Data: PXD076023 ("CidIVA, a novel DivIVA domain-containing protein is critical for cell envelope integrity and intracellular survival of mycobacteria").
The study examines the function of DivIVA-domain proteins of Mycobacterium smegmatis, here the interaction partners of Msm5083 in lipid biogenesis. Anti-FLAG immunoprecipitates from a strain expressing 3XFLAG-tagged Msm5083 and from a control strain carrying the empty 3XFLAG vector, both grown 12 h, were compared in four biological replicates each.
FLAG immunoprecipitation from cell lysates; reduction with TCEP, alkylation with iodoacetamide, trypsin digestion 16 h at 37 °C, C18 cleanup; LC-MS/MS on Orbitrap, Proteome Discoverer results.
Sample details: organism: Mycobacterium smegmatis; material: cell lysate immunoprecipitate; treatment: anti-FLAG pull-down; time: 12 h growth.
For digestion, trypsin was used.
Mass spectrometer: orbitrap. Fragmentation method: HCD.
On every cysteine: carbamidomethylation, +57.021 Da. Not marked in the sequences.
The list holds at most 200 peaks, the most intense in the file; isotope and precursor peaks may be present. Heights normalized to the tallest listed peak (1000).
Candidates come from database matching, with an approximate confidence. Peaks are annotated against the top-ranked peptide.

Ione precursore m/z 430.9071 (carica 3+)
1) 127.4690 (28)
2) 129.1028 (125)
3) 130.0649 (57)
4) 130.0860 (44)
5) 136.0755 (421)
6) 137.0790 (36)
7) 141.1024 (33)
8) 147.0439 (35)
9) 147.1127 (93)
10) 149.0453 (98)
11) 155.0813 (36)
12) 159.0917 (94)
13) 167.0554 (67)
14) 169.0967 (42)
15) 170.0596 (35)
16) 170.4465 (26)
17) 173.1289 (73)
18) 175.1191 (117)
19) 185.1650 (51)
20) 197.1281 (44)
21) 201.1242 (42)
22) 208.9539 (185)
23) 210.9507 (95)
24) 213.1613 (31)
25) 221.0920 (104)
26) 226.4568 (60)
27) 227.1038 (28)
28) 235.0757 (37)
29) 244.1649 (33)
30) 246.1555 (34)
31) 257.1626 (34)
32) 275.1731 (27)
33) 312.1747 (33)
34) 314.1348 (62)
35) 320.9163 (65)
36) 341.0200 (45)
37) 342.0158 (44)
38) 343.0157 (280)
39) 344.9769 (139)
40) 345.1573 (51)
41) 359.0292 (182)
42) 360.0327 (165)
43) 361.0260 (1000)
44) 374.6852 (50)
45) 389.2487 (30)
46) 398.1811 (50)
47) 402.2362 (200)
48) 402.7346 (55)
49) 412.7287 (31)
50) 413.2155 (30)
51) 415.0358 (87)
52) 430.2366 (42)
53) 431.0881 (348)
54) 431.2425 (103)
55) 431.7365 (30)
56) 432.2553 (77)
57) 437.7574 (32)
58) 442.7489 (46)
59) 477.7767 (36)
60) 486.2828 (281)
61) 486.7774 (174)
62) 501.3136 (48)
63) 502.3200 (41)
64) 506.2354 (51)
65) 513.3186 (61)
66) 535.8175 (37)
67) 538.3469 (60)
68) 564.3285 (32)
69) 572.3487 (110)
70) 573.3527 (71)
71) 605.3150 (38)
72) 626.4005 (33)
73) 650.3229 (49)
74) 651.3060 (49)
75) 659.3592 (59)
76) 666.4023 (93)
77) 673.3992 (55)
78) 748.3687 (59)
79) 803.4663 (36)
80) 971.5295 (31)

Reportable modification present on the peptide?
No modifications to list.

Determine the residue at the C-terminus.
That is arginine (R).

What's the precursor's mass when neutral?
1289.699 Da = 3 × (m/z − 1.00728).

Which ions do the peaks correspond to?
136.0755 is immonium Y, 137.0790 is immonium Y iso1, 175.1191 is y1, 221.0920 is b2, 312.1747 is y2, 402.2362 is y6++, 402.7346 is y6++ iso1, 437.7574 is y7++, 477.7767 is y8-NH3++, 486.2828 is y8++, 535.8175 is y9++, 538.3469 is y4, 564.3285 is y10++, 666.4023 is y5, 803.4663 is y6

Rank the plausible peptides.
#1 YGVPAHQLLHR 0.99